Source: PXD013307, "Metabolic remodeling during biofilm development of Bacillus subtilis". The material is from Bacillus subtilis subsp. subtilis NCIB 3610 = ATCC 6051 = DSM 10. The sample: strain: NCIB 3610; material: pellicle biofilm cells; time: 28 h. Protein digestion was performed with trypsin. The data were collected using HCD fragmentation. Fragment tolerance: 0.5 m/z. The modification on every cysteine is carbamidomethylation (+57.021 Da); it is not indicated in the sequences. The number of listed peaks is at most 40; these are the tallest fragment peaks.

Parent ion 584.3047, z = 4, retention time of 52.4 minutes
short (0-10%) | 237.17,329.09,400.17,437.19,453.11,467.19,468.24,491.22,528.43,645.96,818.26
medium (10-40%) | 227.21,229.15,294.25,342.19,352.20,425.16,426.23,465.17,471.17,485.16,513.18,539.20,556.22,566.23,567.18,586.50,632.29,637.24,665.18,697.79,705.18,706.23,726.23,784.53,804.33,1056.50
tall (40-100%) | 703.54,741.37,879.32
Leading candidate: LLDVHPQGAISFSGKFPDMFK
Chance of being right: 99%
Modifications: none | Precursor mass error: +0.8 ppm | Share of listed intensity explained: 47% | Backbone bonds with an ion: 12 of 20 | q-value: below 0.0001 | Source protein: Iron-uptake system-binding protein (feuA, P40409) | Observed mass: 2333.190 Da
Matched peaks:
  227.21 b(2)
  294.25 y(2)
  342.19 b(3)
  425.16 y(3)
  566.23 b(11)++
  586.50 y(16)+++
  632.29 y(17)+++
  637.24 y(5)
  645.96 y(11)++
  665.18 y(18)+++
  741.37 y(20)+++
  784.53 y(6)
  879.32 y(16)++
  1056.50 y(9)